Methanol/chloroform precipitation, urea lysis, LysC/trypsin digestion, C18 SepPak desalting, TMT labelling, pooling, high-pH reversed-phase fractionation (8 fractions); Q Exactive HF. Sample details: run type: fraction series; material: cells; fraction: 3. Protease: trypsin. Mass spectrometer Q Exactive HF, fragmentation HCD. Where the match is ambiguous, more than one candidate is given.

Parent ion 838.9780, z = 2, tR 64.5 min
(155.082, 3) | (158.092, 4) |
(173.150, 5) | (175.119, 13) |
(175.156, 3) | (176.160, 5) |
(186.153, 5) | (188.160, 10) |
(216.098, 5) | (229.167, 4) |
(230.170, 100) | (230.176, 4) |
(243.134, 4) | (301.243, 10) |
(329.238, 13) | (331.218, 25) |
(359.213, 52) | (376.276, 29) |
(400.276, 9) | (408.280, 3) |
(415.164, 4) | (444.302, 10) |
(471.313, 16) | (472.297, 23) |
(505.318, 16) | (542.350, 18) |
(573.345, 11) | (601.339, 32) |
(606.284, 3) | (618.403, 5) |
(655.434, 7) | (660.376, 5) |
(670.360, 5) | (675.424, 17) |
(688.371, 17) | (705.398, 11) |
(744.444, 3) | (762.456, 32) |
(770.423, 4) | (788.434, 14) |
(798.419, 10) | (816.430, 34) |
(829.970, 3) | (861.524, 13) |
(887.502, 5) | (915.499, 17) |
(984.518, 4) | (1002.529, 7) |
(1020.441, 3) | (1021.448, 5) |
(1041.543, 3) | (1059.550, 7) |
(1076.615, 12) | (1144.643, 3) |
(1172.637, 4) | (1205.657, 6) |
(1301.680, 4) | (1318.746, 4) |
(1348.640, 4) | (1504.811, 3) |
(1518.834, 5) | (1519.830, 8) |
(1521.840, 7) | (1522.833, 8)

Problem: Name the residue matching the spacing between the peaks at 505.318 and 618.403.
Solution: They sit 113.085 apart, and that matches leucine or isoleucine (L/I) (residue mass 113.084).

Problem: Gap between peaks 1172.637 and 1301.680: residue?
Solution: The spacing comes out at 129.043. That corresponds to glutamate (E), residue mass 129.043.

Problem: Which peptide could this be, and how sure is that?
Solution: [+229.1629]-ELESQVSGLEK[+229.1629] (high)

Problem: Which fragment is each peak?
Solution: 216.10 int. SQ; 230.17 intact tag; 243.13 int. LE; 331.22 a1; 359.21 b1; 376.28 y1; 444.30 a2; 472.30 b2; 505.32 y2; 573.35 a3; 601.34 b3; 618.40 y3; 660.38 a4; 670.36 b4-H2O; 675.42 y4; 688.37 b4; 744.44 y5-H2O; 762.46 y5; 788.43 a5; 798.42 b5-H2O; 816.43 b5; 829.97 prec-H2O++; 861.52 y6; 887.50 a6; 915.50 b6; 984.52 b7-H2O; 1002.53 b7; 1041.54 b8-H2O; 1059.55 b8; 1076.62 y8; 1144.64 a9; 1172.64 b9; 1205.66 y9; 1301.68 b10; 1318.75 y10
Probable second peptide in the scan: [+229.1629]-VAAALPGMESTQDR [z=2] - 175.12 y1; 400.28 b2; 471.31 b3; 542.35 b4; 606.28 y5; 655.43 b5; 1020.44 y9